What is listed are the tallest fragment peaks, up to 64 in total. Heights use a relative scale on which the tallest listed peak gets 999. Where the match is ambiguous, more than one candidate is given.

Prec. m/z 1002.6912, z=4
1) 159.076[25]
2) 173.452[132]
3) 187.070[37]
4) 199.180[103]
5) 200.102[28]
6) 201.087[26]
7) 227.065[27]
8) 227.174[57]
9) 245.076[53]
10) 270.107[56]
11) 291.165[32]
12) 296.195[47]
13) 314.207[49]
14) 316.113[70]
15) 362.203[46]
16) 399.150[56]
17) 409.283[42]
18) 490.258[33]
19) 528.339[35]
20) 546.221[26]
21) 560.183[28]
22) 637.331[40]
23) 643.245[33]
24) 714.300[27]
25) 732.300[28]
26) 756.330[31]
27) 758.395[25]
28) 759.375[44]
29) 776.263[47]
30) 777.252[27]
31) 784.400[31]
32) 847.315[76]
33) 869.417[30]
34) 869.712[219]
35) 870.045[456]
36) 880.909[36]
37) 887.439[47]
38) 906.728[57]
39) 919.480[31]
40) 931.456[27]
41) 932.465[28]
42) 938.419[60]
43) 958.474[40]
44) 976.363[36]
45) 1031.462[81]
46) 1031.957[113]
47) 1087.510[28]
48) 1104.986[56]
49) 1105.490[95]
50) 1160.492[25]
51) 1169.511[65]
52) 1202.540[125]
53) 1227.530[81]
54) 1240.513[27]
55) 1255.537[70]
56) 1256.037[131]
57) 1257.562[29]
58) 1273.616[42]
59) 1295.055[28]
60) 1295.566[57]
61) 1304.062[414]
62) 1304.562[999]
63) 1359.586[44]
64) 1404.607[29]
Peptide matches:
* LISITDDEAEDAQPGDEFWDEDQDRWFFFQASGK (confidence 0.99)
Modifications: none | Formula: C179H247N43O63 | Calculated mass: 4006.7446 Da | Mass error: -2.2 ppm | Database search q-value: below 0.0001 | From protein: Cell wall-binding repeat protein (CLOSTASPAR_06705, C0DBP8) | Organism: [Clostridium] asparagiforme
Fragment annotation: 199.180 a2 | 227.174 b2 | 270.107 int. PGD | 291.165 y3 | 296.195 b3-H2O | 314.207 b3 | 316.113 int. DEA | 362.203 y4 | 399.150 int. PGDE | 409.283 b4-H2O | 490.258 y5 | 528.339 b5 | 546.221 int. PGDEF | 637.331 y6 | 732.300 int. PGDEFW | 758.395 b7 | 784.400 y7 | 869.417 b8-H2O | 869.712 y21^3 | 870.045 y21^3 isotope | 880.909 y14^2 | 887.439 b8 | 931.456 y8 | 932.465 y8 isotope | 938.419 y15^2 | 958.474 b9 | 1031.462 y16^2 | 1031.957 y16^2 isotope | 1087.510 b10 | 1104.986 y17^2 | 1105.490 y17^2 isotope | 1160.492 y18-H2O^2 | 1169.511 y18^2 | 1202.540 b11 | 1255.537 y20^2 | 1256.037 y20^2 isotope | 1295.055 y21-H2O^2 | 1295.566 y21-NH3^2 | 1304.062 y21^2 | 1304.562 y21^2 isotope | 1359.586 y22-NH3^2

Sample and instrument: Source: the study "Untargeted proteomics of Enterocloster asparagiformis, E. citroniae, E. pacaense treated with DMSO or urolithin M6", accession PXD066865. Experimental condition: material: cell lysate; treatment: vehicle (DMSO); time: 4 h. Proteins were cut into peptides with trypsin. The data come from Orbitrap Fusion.